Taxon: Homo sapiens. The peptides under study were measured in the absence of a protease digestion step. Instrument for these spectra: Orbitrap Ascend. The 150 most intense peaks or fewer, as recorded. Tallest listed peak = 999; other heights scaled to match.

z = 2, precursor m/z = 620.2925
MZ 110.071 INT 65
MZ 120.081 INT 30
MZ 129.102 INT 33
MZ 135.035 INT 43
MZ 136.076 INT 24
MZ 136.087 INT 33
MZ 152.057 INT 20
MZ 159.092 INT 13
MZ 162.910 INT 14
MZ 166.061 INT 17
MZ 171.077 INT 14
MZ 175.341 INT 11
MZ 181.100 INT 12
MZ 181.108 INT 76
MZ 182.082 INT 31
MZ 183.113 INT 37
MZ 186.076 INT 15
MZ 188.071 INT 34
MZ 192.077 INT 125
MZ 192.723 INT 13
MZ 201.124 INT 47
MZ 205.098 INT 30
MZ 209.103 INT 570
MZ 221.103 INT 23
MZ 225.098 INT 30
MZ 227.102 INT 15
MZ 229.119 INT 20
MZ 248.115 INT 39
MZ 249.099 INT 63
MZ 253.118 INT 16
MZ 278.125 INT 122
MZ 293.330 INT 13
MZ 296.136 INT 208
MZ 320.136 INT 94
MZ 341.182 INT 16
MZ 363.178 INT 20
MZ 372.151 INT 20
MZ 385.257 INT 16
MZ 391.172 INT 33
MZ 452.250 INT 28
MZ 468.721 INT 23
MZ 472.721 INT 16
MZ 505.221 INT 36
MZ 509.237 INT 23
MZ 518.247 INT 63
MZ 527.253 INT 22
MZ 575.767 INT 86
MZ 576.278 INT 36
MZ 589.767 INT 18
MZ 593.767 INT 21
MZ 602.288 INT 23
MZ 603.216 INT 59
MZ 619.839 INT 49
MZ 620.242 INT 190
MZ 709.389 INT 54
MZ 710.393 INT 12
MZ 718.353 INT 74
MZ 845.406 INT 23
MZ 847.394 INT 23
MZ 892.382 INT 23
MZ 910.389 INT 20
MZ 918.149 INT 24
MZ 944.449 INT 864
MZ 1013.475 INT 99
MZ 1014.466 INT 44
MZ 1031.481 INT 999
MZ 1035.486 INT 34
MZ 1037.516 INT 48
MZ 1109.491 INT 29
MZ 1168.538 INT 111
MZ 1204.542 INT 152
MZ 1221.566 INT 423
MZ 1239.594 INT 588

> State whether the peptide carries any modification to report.
None to report.

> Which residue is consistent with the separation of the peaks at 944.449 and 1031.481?
Subtraction gives 87.032, which matches the residue mass of serine (S) (87.032).

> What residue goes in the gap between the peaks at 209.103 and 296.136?
The peaks are 87.033 apart, matching serine (S) with residue mass 87.032.

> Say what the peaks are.
205.098 = y1+ +W, 718.353 = y5+, 847.394 = y6+ +E, 944.449 = y7+ +P, 1031.481 = y8+ +S, 1168.538 = y9+ +H, 209.103 = b2+ +AH, 296.136 = b3+ +S, 1035.486 = b9+, 518.247 = b9++, 1013.475 = y8-H2O+, 575.767 = y9-H2O++, 278.125 = b3-H2O+, 509.237 = b9-H2O++, 181.108 = a2+, 201.124 = internal EV-CO, 225.098 = internal HS, 227.102 = internal PE, 229.119 = internal EV, 110.071 = imm. H, 159.092 = imm. W

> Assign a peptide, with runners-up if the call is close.
AHSPEEREVW, 0.99

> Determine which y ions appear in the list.
y1, y5, y6, y7, y8 and y9.

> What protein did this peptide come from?
Zinc finger CCCH domain-containing protein 7A (ZC3H7A, Q8IWR0), residues 793 to 802.